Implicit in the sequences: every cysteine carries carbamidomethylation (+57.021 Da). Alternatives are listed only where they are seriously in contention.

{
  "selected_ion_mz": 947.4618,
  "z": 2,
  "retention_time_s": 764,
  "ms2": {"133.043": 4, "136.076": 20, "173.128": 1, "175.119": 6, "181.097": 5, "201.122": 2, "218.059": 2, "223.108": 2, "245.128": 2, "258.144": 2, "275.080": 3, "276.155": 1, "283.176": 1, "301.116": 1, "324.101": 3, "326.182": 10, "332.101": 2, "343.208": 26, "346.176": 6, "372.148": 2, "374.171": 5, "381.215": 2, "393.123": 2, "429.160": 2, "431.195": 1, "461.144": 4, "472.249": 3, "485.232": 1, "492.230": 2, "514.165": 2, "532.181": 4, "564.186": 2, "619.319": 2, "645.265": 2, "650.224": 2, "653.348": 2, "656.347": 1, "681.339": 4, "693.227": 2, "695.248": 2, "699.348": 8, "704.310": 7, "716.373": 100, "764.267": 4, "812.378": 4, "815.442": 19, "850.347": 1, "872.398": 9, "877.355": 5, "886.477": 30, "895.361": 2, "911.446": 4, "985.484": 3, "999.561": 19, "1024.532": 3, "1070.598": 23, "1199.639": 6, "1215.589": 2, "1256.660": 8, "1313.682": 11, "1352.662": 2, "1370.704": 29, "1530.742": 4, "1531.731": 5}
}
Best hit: LSYCGGGEALAVPFEPAR
Assignment confidence: confident, 99%
Mods: only the fixed ones; Formula: C84H128N22O26S; Calculated mass: 1892.9091 Da; Mass error: -0.0 ppm; Intensity explained: 79%; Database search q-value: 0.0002; Precursor neutral mass: 1892.909 Da
Ion assignments:
y1 +R	175.119
y3 +PA	343.208
y4 +E	472.249
y5 +F	619.319
y6 +P	716.373
y7 +V	815.442
y8 +A	886.477
y9 +L	999.561
y10 +A	1070.598
y11 +E	1199.639
y12 +G	1256.660
y13 +G	1313.682
y14 +G	1370.704
y15 +C	1530.742
b2 +LS	201.122
b9	895.361
y3-NH3	326.182
y6-NH3	699.348
b3-H2O	346.176
b9-H2O	877.355
a2	173.128
internal CG	218.059
internal PF	245.128
internal CGG	275.080
internal GGGE	301.116
internal YC	324.101
internal CGGG	332.101
internal PFE	374.171
imm(C(cam))	133.043
imm(Y)	136.076

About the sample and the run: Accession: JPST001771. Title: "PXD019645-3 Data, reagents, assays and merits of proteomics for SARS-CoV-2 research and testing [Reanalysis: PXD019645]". Sample details: material: cells. The digesting enzyme was trypsin. Instrument: Orbitrap Fusion Lumos.